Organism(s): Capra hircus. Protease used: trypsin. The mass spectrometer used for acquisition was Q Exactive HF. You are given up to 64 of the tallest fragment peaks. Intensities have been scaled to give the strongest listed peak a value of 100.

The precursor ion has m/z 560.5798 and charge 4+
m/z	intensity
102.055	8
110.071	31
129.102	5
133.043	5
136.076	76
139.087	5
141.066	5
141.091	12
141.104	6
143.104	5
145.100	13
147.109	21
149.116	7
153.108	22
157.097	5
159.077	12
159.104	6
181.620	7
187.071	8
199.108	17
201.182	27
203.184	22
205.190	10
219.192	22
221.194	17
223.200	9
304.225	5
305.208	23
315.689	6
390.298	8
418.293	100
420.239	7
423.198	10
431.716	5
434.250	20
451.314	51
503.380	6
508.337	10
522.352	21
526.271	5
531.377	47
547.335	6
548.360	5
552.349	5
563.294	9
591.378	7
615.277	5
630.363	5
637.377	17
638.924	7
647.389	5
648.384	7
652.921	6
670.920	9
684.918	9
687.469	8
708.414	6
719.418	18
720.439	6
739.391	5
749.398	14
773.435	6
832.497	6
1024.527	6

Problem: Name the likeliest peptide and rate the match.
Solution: [+304.2054]-LIVGLM[+15.9949]RPPAYADAK[+304.2054]
Chance of being right: 99%

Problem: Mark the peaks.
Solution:
m/z 136.08: immonium Y
m/z 390.30: a1
m/z 418.29: b1
m/z 451.31: y1
m/z 503.38: a2
m/z 522.35: y2
m/z 531.38: b2
m/z 552.35: b7^2
m/z 615.28: internal-PPAYAD
m/z 637.38: y3
m/z 684.92: b10^2
m/z 687.47: b4
m/z 708.41: y4

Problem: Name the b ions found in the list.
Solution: b1, b2, b4, b7 and b10.

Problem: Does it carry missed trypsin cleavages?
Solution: There are none.

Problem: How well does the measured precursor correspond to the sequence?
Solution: The mass error is -5.3 ppm, as the calculated m/z is 560.5828.

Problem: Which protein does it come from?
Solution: Annexin (A0A8C2RM88), residues 163 to 177; the same sequence is also encoded elsewhere (other genes: 2).